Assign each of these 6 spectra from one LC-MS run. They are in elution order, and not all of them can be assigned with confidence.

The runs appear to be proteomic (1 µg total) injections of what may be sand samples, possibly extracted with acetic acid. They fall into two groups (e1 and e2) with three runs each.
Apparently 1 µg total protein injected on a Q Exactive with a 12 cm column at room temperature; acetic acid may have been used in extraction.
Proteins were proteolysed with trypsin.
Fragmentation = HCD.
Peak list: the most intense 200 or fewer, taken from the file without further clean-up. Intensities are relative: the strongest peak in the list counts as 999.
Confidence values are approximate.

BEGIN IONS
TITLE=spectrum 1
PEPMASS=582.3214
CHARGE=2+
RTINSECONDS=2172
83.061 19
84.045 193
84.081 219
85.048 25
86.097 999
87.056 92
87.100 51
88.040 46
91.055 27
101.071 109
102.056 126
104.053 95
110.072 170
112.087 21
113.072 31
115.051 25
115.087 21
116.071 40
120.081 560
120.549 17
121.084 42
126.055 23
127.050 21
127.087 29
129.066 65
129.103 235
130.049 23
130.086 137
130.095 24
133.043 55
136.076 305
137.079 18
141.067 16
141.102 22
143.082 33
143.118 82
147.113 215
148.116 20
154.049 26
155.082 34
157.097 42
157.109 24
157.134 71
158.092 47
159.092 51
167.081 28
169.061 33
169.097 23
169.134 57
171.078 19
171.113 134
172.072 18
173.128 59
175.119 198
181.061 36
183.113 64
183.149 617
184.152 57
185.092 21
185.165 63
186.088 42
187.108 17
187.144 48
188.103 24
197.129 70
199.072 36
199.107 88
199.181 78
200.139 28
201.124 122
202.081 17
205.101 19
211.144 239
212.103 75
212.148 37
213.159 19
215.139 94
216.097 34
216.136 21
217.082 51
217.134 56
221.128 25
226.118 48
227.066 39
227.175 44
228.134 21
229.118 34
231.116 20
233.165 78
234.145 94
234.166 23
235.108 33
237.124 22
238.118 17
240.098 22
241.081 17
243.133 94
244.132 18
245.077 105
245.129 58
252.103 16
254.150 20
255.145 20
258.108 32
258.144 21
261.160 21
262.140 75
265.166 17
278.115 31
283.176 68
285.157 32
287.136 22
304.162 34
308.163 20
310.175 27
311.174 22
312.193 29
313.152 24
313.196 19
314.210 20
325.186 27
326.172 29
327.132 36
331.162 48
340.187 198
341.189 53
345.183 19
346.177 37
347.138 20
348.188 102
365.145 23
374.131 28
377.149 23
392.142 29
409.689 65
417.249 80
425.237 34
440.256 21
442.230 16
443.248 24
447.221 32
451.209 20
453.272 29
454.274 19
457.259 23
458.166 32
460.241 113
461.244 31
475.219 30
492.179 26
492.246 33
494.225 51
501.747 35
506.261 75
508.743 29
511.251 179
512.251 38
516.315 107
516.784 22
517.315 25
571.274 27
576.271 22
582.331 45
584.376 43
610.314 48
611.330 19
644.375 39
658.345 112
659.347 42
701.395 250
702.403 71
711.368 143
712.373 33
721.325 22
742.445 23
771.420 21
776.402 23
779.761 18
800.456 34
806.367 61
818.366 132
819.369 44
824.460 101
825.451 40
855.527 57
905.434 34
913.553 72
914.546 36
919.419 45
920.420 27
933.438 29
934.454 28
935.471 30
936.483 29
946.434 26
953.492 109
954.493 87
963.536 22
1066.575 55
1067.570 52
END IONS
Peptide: PLEITVYNSK 99%
Elemental formula: C53H86N12O17 | Error: +4.2 ppm | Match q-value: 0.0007
Peak identities: 84.045 imm E-H2O; 84.081 imm K-NH3; 85.048 imm E-H2O M+1; 86.097 imm L/I; 87.056 imm N; 87.100 imm L/I M+1; 102.056 imm E; 129.103 y1-H2O; 130.086 y1-NH3; 136.076 imm Y; 137.079 imm Y M+1; 147.113 y1; 148.116 y1 M+1; 183.149 a2; 184.152 a2 M+1; 211.144 b2; 212.148 b2 M+1; 216.136 y2-H2O; 234.145 y2; 312.193 a3; 314.210 ITV internal; 331.162 y3-NH3; 340.187 b3; 341.189 b3 M+1; 347.138 YNS-H2O internal; 348.188 y3; 365.145 YNS internal; 443.248 EITV internal; 453.272 b4; 454.274 b4 M+1; 494.225 y4-NH3; 511.251 y4; 512.251 y4 M+1; 610.314 y5; 711.368 y6; 712.373 y6 M+1; 824.460 y7; 953.492 y8; 954.493 y8 M+1; 1066.575 y9; 1067.570 y9 M+1

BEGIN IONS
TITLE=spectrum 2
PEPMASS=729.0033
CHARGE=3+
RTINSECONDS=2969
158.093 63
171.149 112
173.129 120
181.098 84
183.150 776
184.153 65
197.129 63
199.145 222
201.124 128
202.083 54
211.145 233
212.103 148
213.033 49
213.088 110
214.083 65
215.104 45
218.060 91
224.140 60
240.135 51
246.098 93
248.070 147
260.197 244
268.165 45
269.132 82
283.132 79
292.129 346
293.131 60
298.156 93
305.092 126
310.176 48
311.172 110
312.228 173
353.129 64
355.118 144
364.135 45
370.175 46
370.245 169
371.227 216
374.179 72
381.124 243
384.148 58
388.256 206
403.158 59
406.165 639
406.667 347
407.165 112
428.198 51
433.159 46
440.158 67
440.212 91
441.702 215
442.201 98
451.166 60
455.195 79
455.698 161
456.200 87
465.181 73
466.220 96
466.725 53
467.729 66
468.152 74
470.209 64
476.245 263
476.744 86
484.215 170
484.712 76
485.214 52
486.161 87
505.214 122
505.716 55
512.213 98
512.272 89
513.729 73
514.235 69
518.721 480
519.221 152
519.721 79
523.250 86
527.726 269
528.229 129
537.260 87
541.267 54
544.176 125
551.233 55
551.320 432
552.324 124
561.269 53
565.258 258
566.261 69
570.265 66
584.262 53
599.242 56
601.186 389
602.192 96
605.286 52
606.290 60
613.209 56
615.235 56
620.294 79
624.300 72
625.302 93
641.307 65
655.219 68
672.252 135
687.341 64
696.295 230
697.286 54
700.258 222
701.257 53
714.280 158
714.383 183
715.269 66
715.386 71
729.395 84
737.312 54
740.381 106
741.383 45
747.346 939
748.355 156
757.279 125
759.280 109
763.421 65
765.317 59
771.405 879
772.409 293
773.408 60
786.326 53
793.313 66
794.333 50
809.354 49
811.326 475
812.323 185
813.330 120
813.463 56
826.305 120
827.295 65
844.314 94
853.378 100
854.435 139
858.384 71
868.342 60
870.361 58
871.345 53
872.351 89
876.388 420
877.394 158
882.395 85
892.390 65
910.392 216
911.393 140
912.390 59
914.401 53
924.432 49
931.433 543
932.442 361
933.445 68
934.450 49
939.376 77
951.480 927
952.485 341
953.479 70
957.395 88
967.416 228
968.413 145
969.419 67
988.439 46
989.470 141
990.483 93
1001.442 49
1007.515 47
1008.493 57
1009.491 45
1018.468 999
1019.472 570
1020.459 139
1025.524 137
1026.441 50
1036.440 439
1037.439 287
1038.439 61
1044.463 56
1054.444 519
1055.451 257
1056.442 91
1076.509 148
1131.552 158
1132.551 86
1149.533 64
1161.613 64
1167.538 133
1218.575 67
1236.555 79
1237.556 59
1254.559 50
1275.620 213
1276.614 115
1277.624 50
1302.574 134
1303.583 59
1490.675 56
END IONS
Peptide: PIGC[Carbamidomethyl]HMDVGSLSC[Carbamidomethyl]GYYQIK 99%
Elemental formula: C94H145N25O29S3 | Error: +3.6 ppm | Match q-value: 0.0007
Peak identities: 173.129 SL-CO internal; 183.150 a2; 184.153 a2 M+1; 201.124 SL internal; 211.145 b2; 215.104 DV internal; 218.060 GC[Carbamidomethyl] internal; 248.070 SC[Carbamidomethyl] internal; 260.197 y2; 268.165 b3; 283.132 b5(2+); 292.129 YQ internal; 293.131 YQ internal M+1; 305.092 SC[Carbamidomethyl]G internal; 355.118 GC[Carbamidomethyl]H internal; 370.245 y3-H2O; 371.227 y3-NH3; 381.124 C[Carbamidomethyl]GY internal; 388.256 y3; 406.165 b7(2+); 406.667 b7(2+) M+1; 407.165 b7(2+) M+2; 428.198 b4; 455.195 YYQ internal; 455.698 b8(2+); 456.200 b8(2+) M+1; 466.220 y7(2+); 466.725 y7(2+) M+1; 468.152 SC[Carbamidomethyl]GY internal; 484.215 b9(2+); 484.712 b9(2+) M+1; 485.214 b9(2+) M+2; 486.161 GC[Carbamidomethyl]HM internal; 512.213 GYYQ internal; 518.721 b10-H2O(2+); 519.221 b10-H2O(2+) M+1; 519.721 b10-H2O(2+) M+2; 527.726 b10(2+); 528.229 b10(2+) M+1; 537.260 a5; 551.320 y4; 552.324 y4 M+1; 565.258 b5; 566.261 b5 M+1; 584.262 b11(2+); 696.295 b6; 714.383 y5; 715.386 y5 M+1; 771.405 y6; 772.409 y6 M+1; 773.408 y6 M+2; 793.313 b7-H2O; 811.326 b7; 812.323 b7 M+1; 813.330 b7 M+2; 882.395 a8; 892.390 b8-H2O; 910.392 b8; 911.393 b8 M+1; 912.390 b8 M+2; 914.401 y7-NH3; 931.433 y7; 932.442 y7 M+1; 933.445 y7 M+2; 934.450 y7 M+3; 967.416 b9; 968.413 b9 M+1; 969.419 b9 M+2; 1001.442 y8-NH3; 1018.468 y8; 1019.472 y8 M+1; 1036.440 b10-H2O; 1037.439 b10-H2O M+1; 1038.439 b10-H2O M+2; 1044.463 y18(2+); 1054.444 b10; 1055.451 b10 M+1; 1131.552 y9; 1132.551 y9 M+1; 1149.533 b11-H2O; 1167.538 b11; 1218.575 y10; 1236.555 b12-H2O; 1237.556 b12-H2O M+1; 1254.559 b12; 1275.620 y11; 1276.614 y11 M+1; 1277.624 y11 M+2

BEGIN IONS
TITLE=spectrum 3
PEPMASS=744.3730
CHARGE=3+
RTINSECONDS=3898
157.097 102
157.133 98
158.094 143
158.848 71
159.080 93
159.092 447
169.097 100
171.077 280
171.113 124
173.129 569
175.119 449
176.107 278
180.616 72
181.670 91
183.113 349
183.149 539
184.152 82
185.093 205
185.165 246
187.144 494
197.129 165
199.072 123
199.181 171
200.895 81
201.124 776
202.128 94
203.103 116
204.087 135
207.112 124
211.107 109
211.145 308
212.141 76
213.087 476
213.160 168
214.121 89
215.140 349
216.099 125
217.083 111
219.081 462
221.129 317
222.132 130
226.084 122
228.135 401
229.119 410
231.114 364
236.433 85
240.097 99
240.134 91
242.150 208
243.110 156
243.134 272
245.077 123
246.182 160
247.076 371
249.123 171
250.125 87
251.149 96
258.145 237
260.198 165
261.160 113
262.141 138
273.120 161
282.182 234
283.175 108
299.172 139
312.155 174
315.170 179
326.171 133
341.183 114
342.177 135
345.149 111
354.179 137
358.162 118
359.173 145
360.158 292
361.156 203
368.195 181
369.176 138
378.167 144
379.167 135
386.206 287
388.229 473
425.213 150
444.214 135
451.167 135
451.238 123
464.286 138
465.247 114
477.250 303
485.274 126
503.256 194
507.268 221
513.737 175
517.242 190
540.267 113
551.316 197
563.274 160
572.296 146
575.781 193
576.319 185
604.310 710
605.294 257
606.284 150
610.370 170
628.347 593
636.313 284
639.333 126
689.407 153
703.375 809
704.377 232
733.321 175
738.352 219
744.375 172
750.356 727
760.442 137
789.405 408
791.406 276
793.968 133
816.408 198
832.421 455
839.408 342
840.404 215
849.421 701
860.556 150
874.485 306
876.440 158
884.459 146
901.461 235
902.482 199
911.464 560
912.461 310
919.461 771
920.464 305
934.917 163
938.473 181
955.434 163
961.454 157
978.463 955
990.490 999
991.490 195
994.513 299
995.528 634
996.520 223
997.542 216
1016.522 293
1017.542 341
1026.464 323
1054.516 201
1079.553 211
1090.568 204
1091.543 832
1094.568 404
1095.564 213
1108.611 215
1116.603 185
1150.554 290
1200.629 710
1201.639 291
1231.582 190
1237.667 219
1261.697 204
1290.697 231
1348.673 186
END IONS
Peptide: FIVHIDGEPAPDVTWSFNGK selected as M+2 70%; else something unlisted 30%
Peak identities: 159.092 imm W; 261.160 b2; 465.247 y4; 575.781 y10(2+); 610.370 b5; 738.352 y6; 839.408 y7; 840.404 y7 M+1; 911.464 b8; 912.461 b8 M+1; 938.473 y8; 1079.553 b10; 1150.554 y10

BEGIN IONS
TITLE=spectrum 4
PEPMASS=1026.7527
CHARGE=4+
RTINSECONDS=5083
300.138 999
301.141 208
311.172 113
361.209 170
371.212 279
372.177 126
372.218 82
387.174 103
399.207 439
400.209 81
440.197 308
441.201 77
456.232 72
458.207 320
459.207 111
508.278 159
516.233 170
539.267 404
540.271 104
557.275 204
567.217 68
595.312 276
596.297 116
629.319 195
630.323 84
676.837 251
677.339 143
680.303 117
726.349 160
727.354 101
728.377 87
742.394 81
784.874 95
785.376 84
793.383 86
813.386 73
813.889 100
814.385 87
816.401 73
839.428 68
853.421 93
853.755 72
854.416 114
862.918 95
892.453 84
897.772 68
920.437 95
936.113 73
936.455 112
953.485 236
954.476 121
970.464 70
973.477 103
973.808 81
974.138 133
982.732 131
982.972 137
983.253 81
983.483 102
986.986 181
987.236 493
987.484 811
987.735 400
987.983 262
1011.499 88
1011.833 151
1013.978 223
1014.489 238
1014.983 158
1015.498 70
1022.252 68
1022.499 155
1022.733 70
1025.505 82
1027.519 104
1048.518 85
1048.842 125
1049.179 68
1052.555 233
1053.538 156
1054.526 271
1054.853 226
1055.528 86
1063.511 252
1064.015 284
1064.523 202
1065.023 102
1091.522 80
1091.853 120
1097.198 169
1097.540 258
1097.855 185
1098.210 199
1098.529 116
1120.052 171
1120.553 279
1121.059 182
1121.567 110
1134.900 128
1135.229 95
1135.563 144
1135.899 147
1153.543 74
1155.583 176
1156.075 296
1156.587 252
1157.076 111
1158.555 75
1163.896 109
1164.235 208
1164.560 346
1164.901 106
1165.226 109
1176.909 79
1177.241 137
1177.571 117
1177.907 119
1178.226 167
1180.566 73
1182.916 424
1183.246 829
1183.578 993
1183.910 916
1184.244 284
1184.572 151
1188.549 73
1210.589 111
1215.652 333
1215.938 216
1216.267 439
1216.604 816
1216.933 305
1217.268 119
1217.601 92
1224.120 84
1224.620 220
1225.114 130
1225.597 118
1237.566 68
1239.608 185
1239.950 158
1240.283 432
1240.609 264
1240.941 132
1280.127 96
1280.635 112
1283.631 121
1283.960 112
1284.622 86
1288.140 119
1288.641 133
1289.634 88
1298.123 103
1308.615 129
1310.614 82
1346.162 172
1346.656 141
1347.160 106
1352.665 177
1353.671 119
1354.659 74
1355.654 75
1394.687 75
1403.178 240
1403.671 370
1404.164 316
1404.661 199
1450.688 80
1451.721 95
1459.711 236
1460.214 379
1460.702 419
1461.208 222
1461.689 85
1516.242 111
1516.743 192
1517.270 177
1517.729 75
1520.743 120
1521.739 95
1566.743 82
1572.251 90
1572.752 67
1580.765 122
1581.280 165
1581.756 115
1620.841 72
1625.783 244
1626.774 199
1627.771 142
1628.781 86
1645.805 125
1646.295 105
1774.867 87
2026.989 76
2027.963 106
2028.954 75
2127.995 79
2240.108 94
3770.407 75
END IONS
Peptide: GTPMAVGSLEEIIDDQHAIVSTNVGSEHYVNIMSFVDK selected as M+1 99%
Elemental formula: C178H280N46O61S2 | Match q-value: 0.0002
Peak identities: 300.138 PMA internal; 301.141 PMA internal M+1; 361.209 y3; 372.177 LEE internal; 387.174 b4; 399.207 PMAV internal; 400.209 PMAV internal M+1; 440.197 b5-H2O; 441.201 b5-H2O M+1; 456.232 PMAVG internal; 458.207 b5; 459.207 SLEE internal; 508.278 y4; 539.267 b6-H2O; 540.271 b6-H2O M+1; 557.275 b6; 595.312 y5; 596.297 b7-H2O; 676.837 y11(2+); 677.339 y11(2+) M+1; 726.349 y6; 727.354 y6 M+1; 784.874 y13(2+); 785.376 y13(2+) M+1; 813.386 y14(2+); 813.889 y14(2+) M+1; 814.385 y14(2+) M+2; 816.401 y22(3+); 839.428 y7; 854.416 y15-NH3(2+); 862.918 y15(2+); 953.485 y8; 970.464 y17(2+); 973.477 y26(3+); 973.808 y26(3+) M+1; 974.138 y26(3+) M+2; 986.986 y36(4+); 987.236 y36(4+) M+1; 987.484 y36(4+) M+2; 987.735 y36(4+) M+3; 1013.978 y18(2+); 1022.252 precursor-NH3(4+); 1022.499 precursor-NH3(4+) M+1; 1052.555 y9; 1054.526 y19-H2O(2+); 1063.511 y19(2+); 1064.015 y19(2+) M+1; 1064.523 y19(2+) M+2; 1065.023 y19(2+) M+3; 1097.198 y29(3+); 1097.540 y29(3+) M+1; 1120.052 y20(2+); 1120.553 y20(2+) M+1; 1121.059 y20(2+) M+2; 1121.567 y20(2+) M+3; 1134.900 y30(3+); 1135.229 y30(3+) M+1; 1135.563 y30(3+) M+2; 1135.899 y30(3+) M+3; 1155.583 y21(2+); 1156.075 y21(2+) M+1; 1156.587 y21(2+) M+2; 1163.896 y31(3+); 1164.235 y31(3+) M+1; 1164.560 y31(3+) M+2; 1164.901 y31(3+) M+3; 1182.916 y32(3+); 1183.246 y32(3+) M+1; 1183.578 y32(3+) M+2; 1183.910 y32(3+) M+3; 1215.938 y33(3+); 1216.267 y33(3+) M+1; 1216.604 y33(3+) M+2; 1216.933 y33(3+) M+3; 1224.120 y22(2+); 1224.620 y22(2+) M+1; 1225.114 y22(2+) M+2; 1239.608 b24(2+); 1288.140 y23(2+); 1288.641 y23(2+) M+1; 1352.665 y11; 1353.671 y11 M+1; 1403.178 y25(2+); 1403.671 y25(2+) M+1; 1404.164 y25(2+) M+2; 1404.661 y25(2+) M+3; 1450.688 y26-H2O(2+); 1459.711 y26(2+); 1460.214 y26(2+) M+1; 1516.242 y27(2+); 1516.743 y27(2+) M+1; 1566.743 b30-H2O(2+); 1572.251 y28-NH3(2+); 1572.752 y28-NH3(2+) M+1; 1580.765 y28(2+); 1625.783 y14; 1626.774 y14 M+1; 1627.771 y14 M+2; 1628.781 y14 M+3; 2026.989 y18

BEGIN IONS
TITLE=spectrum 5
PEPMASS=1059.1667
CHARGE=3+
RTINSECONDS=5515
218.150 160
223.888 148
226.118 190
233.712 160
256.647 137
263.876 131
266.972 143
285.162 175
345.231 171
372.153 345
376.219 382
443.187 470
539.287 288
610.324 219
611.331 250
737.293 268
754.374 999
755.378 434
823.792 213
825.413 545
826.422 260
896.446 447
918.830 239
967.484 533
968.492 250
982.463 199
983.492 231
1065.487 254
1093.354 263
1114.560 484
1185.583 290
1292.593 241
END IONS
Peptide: NEQAMYGPFFGSLGVTSAMAFAAAGSAYGTAK selected as M+2 90%
Elemental formula: C142H209N35O44S2 | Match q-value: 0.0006
Peak identities: 218.150 y2; 372.153 b3; 376.219 y4; 443.187 b4; 539.287 y5; 610.324 y6; 611.331 y6 M+1; 737.293 b6; 754.374 y8; 755.378 y8 M+1; 825.413 y9; 826.422 y9 M+1; 896.446 y10; 967.484 y11; 968.492 y11 M+1; 1114.560 y12; 1185.583 y13

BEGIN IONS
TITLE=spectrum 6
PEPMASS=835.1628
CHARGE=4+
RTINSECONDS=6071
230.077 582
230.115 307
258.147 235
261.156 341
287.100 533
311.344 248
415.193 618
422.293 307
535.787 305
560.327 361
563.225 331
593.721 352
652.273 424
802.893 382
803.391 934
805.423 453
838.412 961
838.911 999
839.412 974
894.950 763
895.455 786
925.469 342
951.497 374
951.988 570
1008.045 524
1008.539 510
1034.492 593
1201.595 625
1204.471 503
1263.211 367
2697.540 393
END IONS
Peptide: DNGIEPIVTLFHFDMPLSIYDNGTSWLNK selected as M+1 60%; else something unlisted 40%
Peak identities: 230.077 b2; 261.156 y2; 287.100 b3; 805.423 y7; 1034.492 y9